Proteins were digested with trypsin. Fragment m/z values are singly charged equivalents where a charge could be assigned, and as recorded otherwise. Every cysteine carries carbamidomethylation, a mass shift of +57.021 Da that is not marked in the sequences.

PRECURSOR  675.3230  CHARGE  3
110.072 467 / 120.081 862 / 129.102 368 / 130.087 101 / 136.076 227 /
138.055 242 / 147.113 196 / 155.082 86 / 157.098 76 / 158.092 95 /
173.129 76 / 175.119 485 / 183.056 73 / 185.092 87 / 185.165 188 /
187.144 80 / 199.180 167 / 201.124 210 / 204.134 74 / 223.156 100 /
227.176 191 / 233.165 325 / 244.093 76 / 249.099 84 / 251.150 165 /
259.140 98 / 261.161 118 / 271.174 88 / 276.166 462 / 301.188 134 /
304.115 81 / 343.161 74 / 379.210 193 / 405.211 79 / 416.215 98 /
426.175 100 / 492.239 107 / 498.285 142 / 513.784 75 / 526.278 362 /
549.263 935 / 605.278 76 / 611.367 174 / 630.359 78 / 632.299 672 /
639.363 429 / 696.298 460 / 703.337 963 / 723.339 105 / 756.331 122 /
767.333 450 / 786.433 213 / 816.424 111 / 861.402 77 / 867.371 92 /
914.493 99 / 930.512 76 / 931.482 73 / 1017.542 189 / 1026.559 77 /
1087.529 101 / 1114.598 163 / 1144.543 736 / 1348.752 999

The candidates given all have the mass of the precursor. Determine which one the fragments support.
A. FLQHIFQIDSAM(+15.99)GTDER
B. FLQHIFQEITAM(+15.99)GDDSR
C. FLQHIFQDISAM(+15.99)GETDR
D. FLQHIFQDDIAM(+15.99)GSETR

FLQHIFQDDIAM(+15.99)GSETR, labeled D. Matched b and y ions stand at 6 for A, 6 for B, 6 for C and 13 for D.

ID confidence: confident, 99%
What each peak is:
immonium H 110.072
immonium F 120.081
y(1)-NH3 158.092
y(1) 175.119
internal-HI-CO 223.156
a(2) 233.165
internal-QD 244.093
internal-HI 251.150
y(2)-NH3 259.140
b(2) 261.161
y(2) 276.166
internal-LQH 379.210
y(3) 405.211
y(4) 492.239
a(4) 498.285
b(4) 526.278
y(5) 549.263
a(5) 611.367
y(6)-CH4SO 632.299
b(5) 639.363
y(6) 696.298
y(7)-CH4SO 703.337
y(7) 767.333
b(6) 786.433
y(8)-CH4SO 816.424
b(7) 914.493
b(9) 1144.543